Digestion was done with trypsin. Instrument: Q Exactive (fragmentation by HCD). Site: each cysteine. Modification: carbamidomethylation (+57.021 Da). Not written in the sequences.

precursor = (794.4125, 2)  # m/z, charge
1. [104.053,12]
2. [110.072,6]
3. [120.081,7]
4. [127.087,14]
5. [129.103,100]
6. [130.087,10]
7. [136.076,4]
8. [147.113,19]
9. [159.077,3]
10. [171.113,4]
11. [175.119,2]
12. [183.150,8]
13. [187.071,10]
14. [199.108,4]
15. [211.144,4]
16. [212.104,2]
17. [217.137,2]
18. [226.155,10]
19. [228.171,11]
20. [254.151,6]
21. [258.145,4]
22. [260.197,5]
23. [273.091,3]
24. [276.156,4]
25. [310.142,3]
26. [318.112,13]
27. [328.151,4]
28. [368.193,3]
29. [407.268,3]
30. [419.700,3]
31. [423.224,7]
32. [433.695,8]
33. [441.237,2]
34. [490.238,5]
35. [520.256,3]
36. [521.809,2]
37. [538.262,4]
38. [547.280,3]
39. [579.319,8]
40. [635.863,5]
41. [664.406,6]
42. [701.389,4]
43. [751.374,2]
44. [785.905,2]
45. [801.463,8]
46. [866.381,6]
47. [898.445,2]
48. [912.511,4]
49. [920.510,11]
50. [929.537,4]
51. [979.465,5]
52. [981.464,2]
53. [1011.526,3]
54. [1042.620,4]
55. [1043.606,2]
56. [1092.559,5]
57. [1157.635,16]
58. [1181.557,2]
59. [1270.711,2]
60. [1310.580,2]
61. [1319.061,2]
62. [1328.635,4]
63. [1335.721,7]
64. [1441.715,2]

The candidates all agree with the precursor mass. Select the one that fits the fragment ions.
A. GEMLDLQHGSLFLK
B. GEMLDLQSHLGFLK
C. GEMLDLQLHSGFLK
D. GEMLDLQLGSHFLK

A (GEMLDLQHGSLFLK). Match counts for b and y ions: 19 for A, 17 for B, 17 for C and 17 for D.

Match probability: 0.99
Assigned peaks:
* 147.113 = y1
* 260.197 = y2
* 407.268 = y3
* 664.406 = y6
* 801.463 = y7
* 929.537 = y8
* 1042.620 = y9
* 521.809 = y9 2+
* 1157.635 = y10
* 579.319 = y10 2+
* 1270.711 = y11
* 635.863 = y11 2+
* 701.389 = y12 2+
* 187.071 = b2
* 318.112 = b3
* 981.464 = b9
* 1181.557 = b11
* 1328.635 = b12
* 1441.715 = b13
* 129.103 = y1-H2O
* 130.087 = y1-NH3
* 912.511 = y8-NH3
* 159.077 = a2
* 785.905 = precursor-NH3 2+
* 258.145 = int. GSL
* 104.053 = immonium M
* 110.072 = immonium H
* 120.081 = immonium F